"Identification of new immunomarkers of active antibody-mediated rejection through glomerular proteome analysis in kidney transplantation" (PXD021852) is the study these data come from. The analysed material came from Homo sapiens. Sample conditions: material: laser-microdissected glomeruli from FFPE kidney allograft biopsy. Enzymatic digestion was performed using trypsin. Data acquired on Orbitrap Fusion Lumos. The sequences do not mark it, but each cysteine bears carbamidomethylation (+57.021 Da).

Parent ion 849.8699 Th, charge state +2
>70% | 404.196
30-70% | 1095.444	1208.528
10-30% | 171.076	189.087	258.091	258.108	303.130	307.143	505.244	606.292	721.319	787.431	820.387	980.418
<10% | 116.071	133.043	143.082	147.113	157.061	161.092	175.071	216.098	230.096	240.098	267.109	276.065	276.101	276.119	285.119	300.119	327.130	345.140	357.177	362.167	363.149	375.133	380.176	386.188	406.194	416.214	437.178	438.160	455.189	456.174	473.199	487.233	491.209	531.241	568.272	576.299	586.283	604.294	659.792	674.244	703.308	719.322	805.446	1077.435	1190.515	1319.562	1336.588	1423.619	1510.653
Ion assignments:
* 147.113 = y1
* 307.143 = y2
* 404.196 = y3
* 505.244 = y4
* 606.292 = y5
* 721.319 = y6
* 820.387 = y7
* 980.418 = y8
* 1095.444 = y9
* 1208.528 = y10
* 1336.588 = y11
* 1423.619 = y12
* 1510.653 = y13
* 189.087 = b2
* 276.119 = b3
* 363.149 = b4
* 491.209 = b5
* 604.294 = b6
* 719.322 = b7
* 386.188 = y3-H2O
* 487.233 = y4-H2O
* 703.308 = y6-H2O
* 1077.435 = y9-H2O
* 1190.515 = y10-H2O
* 1319.562 = y11-NH3
* 659.792 = y11-H2O++
* 171.076 = b2-H2O
* 258.108 = b3-H2O
* 345.140 = b4-H2O
* 473.199 = b5-H2O
* 586.283 = b6-H2O
* 161.092 = a2
* 576.299 = a6
* 157.061 = internal SS-H2O
* 175.071 = internal SS
* 216.098 = internal SQ
* 230.096 = internal PC-CO
* 258.091 = internal PC
* 276.065 = internal DC
* 285.119 = internal SSQ-H2O
* 303.130 = internal SSQ
* 357.177 = internal QLD
* 375.133 = internal DCV
* 416.214 = internal SSQL
* 133.043 = Imm-C(cam)
Best hit: STSSQLDCVDTTPCK
Confidence in the match: confident
Calculated mass: 1697.7237 Da
Mass error: +0.9 ppm
Share of listed intensity explained: 86%
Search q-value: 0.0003
Source protein: Keratin-associated protein 16-1 (KRTAP16-1, A8MUX0)
Position in protein: 466-480
Protein's organism: Homo sapiens
Measured neutral mass: 1697.725 Da